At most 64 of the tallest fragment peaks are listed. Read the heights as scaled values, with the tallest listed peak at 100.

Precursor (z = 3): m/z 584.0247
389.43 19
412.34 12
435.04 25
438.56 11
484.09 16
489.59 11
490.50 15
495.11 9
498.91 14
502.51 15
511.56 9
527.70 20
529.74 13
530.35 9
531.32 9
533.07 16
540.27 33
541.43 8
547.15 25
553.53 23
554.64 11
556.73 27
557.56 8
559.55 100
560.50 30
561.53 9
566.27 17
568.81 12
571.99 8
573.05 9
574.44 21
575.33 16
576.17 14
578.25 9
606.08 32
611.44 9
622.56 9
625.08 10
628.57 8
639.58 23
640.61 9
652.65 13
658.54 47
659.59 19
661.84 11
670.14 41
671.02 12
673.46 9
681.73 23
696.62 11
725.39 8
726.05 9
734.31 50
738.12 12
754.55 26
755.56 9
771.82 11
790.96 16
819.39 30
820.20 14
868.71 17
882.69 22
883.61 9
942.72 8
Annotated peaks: 389.43 (y3), 412.34 (b4), 435.04 (y8++), 502.51 (y4), 547.15 (b10++), 556.73 (y10++), 559.55 (y5), 560.50 (y5 13C), 606.08 (y11++), 625.08 (b12++), 639.58 (b6), 658.54 (y6), 659.59 (y6 13C), 670.14 (y12++), 681.73 (b13++), 734.31 (y13++), 738.12 (b14++), 754.55 (b7), 755.56 (b7 13C), 819.39 (y15++), 868.71 (y8), 882.69 (b8), 883.61 (b8 13C)
Peptide candidates:
1. LGLQQVDKPLVGIITR 0.99
Monoisotopic mass: 1749.0513 Da; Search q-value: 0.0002; Species: Selaginella moellendorffii; Neutral mass: 1749.052 Da

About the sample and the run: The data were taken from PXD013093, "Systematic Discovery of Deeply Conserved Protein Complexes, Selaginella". Taxonomy: Selaginella moellendorffii. Sample details: run type: fraction series; material: green tissue; extract: native protein extract, size exclusion chromatography; fraction: SEC fraction 06. Protease: trypsin. Measurements were performed with Orbitrap Fusion Lumos as the instrument. MS2 resolution: low (0.5 m/z tolerance).